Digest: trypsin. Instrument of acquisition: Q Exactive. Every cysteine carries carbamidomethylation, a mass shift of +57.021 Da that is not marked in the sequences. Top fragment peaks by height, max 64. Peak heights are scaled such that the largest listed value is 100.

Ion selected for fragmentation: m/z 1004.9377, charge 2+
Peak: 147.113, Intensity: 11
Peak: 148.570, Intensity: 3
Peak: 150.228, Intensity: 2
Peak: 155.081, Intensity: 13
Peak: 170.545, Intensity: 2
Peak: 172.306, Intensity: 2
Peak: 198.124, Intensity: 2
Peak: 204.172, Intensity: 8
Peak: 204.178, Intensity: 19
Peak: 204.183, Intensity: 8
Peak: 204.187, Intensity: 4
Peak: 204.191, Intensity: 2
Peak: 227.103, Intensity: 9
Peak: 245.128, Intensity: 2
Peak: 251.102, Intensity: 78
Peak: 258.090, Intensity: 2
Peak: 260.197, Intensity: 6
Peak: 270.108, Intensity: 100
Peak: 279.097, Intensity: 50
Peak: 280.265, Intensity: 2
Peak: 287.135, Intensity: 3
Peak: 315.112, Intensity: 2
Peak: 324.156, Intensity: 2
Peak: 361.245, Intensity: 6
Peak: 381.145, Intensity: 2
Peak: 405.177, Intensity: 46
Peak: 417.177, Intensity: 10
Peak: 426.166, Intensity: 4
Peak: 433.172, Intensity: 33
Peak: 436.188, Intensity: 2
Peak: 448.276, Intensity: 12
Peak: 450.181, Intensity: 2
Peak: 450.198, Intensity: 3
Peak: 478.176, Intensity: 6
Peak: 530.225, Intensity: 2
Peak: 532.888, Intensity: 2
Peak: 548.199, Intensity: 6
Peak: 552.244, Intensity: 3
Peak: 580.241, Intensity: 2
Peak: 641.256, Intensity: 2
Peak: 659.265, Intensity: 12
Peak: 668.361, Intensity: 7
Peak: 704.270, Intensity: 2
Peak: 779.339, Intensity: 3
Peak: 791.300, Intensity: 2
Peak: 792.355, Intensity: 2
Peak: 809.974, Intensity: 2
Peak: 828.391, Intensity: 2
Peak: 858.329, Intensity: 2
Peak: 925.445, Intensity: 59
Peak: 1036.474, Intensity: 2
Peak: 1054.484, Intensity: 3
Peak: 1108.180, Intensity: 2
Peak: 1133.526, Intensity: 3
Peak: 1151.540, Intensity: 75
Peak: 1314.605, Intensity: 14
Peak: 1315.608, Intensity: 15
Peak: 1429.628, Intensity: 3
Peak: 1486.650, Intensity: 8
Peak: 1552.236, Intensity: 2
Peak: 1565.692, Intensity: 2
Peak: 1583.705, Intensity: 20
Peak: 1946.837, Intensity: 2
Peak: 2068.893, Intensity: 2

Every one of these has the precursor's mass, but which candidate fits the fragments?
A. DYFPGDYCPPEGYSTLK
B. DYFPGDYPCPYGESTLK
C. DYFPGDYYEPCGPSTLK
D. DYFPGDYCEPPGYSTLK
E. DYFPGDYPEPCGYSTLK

E (DYFPGDYPEPCGYSTLK). In terms of matched b and y ions, the counts are 15 for A, 15 for B, 14 for C, 15 for D and 18 for E.

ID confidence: 99%
Peak identities:
270.108: int PGD
251.102: a2
1151.540: y10
925.445: y8
279.097: b2
433.172: int PGDY
1583.705: y14
1315.608: y11 M+1
1314.605: y11
155.081: int PG
659.265: int PGDYPE
448.276: y4
147.113: y1
417.177: int FPGD
227.103: int PE
1486.650: y13
668.361: y6
478.176: int PCGY
260.197: y2
361.245: y3
426.166: b3
1429.628: y12
1054.484: y9
1133.526: y10-H2O
552.244: a5
580.241: b5
704.270: int PEPCGY
828.391: y7
315.112: int PCG
1565.692: y14-H2O
858.329: b7
324.156: int PEP
258.090: int PC
530.225: int PGDYP
1036.474: y9-H2O
792.355: y14++
245.128: int FP